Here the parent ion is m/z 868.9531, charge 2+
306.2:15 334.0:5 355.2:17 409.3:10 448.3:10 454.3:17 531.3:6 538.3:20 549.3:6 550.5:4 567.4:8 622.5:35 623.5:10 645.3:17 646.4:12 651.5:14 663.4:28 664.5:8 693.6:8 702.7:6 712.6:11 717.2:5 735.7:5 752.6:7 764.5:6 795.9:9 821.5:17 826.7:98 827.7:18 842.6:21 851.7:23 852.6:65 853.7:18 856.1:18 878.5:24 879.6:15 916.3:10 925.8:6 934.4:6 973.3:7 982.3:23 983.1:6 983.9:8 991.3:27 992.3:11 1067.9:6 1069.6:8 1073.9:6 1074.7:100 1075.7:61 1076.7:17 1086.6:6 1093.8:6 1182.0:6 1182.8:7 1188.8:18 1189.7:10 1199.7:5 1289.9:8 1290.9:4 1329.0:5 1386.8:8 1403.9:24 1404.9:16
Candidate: [Carbamidomethyl]-YLNTNPVGGLLEYAR
Match probability: 0.65
Ion assignments:
* 409.3 = y(3)
* 538.3 = y(4)
* 651.5 = y(5)
* 764.5 = y(6)
* 821.5 = y(7)
* 878.5 = y(8)
* 1074.7 = y(10)
* 1188.8 = y(11)
* 1289.9 = y(12)
* 1403.9 = y(13)
* 702.7 = y(13)²⁺
* 448.3 = b(3)
* 549.3 = b(4)
* 663.4 = b(5)
* 916.3 = b(8)
* 1086.6 = b(10)
* 1199.7 = b(11)
* 1329.0 = b(12)
* 1386.8 = y(13)-NH3
* 531.3 = b(4)-H2O
* 645.3 = b(5)-H2O
* 1069.6 = b(10)-NH3
* 1182.8 = b(11)-NH3
* 306.2 = a(2)
* 664.5 = b(5) 13C
* 879.6 = y(8) 13C
* 1075.7 = y(10) 13C
* 1189.7 = y(11) 13C
* 1290.9 = y(12) 13C
* 1404.9 = y(13) 13C

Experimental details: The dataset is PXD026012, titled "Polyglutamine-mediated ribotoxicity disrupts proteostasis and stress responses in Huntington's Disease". Species in the dataset: Homo sapiens and Mus musculus. Protein cleavage by trypsin. The fragment scans are low resolution (about ±0.5 m/z).